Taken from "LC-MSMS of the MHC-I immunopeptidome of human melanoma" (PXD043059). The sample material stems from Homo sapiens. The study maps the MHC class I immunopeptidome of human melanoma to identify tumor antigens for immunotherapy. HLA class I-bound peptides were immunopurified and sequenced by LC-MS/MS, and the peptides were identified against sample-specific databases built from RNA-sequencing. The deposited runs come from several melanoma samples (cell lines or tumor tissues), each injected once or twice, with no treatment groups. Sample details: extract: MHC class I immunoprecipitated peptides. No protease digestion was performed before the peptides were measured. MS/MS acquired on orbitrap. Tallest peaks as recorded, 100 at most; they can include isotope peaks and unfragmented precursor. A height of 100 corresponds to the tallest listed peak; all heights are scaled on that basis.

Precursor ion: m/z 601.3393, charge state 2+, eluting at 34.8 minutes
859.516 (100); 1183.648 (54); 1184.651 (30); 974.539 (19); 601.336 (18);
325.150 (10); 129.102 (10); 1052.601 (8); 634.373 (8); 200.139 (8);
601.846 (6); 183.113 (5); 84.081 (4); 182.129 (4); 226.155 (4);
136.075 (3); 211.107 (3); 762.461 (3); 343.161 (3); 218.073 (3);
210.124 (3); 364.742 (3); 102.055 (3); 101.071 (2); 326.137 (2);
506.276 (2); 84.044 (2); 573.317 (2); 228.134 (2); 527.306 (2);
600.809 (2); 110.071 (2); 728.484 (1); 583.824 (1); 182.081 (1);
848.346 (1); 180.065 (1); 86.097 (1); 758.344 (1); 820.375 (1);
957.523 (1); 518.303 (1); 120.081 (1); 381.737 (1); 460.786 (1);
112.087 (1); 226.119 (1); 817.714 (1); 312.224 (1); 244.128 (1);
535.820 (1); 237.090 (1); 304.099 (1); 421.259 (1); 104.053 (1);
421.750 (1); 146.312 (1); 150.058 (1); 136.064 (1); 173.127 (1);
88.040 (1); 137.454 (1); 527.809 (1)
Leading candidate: QVDPKKRISM
Certainty: 0.99
Alternative assignments: none in contention
Mods: none
Calculated monoisotopic mass: 1200.6649 Da
Matched intensity: 59%
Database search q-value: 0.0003
Source protein: Maternal embryonic leucine zipper kinase (MELK, Q14680)
Location: 245-254
Neutral mass: 1200.664 Da
Identified fragments:
  84.044 Imm-Q-NH3
  84.081 Imm-K-NH3
  86.097 Imm-L/I
  88.040 Imm-D
  101.071 a1
  104.053 Imm-M
  112.087 Imm-R-NH3
  150.058 y1
  200.139 a2
  210.124 b2-H2O
  211.107 b2-NH3
  226.155 int(PK)
  228.134 b2
  237.090 y2
  325.150 b3-H2O
  326.137 b3-NH3
  343.161 b3
  381.737 y6²⁺
  421.259 y7-H2O²⁺
  421.750 y7-NH3²⁺
  506.276 y4
  518.303 b9-NH3²⁺
  601.336 p²⁺
  634.373 y5
  762.461 y6
  859.516 y7
  957.523 y8-NH3
  974.539 y8
  1052.601 b9